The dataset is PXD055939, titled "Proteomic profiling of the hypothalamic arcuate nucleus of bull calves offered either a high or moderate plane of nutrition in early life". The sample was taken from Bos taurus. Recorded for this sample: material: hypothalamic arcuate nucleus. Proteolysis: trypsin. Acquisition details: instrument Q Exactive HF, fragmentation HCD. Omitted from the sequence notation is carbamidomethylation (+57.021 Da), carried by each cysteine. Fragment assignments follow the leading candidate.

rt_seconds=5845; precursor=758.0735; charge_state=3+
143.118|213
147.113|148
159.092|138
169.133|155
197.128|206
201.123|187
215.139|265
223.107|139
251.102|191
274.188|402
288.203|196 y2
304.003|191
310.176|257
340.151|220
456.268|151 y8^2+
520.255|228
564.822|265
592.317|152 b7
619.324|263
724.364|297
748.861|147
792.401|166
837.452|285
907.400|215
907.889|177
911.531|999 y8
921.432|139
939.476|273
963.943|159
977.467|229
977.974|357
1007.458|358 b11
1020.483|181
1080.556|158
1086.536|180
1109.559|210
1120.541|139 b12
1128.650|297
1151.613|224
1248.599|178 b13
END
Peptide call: HGGGVALDGQDIQIPLLQGDLR
Conf.: 90%
Also possible: none
Mods: none | Formula: C98H162N30O32 | Theoretical neutral mass: 2271.1971 Da | Mass error: +0.7 ppm | Source protein: von Willebrand factor (VWF, A0AAA9SUN5) | Neutral mass: 2271.199 Da | Residues the ladder does not order: H1-L7, D8-D11, P15-D20, L21-R22